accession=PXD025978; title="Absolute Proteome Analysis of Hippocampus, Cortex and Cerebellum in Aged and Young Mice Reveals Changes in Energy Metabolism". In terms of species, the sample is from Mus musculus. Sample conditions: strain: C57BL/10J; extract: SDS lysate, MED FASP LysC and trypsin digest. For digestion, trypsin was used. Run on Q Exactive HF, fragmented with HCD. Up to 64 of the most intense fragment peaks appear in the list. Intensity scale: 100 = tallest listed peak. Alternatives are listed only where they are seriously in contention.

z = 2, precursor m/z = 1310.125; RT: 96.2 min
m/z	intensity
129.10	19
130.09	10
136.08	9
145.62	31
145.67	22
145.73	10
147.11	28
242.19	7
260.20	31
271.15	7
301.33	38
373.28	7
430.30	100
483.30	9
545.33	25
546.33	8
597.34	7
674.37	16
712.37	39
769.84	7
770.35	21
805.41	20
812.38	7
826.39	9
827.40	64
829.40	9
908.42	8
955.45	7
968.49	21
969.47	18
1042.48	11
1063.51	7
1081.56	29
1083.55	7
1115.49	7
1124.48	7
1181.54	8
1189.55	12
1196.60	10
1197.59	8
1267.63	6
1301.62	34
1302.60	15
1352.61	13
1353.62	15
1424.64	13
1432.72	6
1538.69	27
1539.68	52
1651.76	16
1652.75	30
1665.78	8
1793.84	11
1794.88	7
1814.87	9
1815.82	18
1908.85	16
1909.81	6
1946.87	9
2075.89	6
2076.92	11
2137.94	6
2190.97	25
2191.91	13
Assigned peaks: 129.10 [y1-H2O], 130.09 [y1-NH3], 136.08 [imm. Y], 147.11 [y1], 242.19 [y2-H2O], 260.20 [y2], 271.15 [b3], 373.28 [y3], 430.30 [y4], 483.30 [b5], 545.33 [y5], 597.34 [b6], 674.37 [y6], 712.37 [b7], 769.84 [b14++], 805.41 [y7], 826.39 [b15++], 827.40 [b8], 955.45 [b9], 968.49 [y8], 1042.48 [b10], 1081.56 [y9], 1115.49 [b20-NH3++], 1189.55 [b11], 1196.60 [y10], 1267.63 [y11], 1301.62 [precursor-NH3++], 1352.61 [b12], 1353.62 [b12 iso1], 1538.69 [b14], 1651.76 [b15]
First choice: GGRIVNDDQSFYADIYMEDGLIK, probability 0.99
Modifications: none
Share of listed intensity explained: 57%
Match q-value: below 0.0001
Protein's organism: Mus musculus
Observed mass: 2618.235 Da
Residues the ladder does not order: G1-R3, I4-V5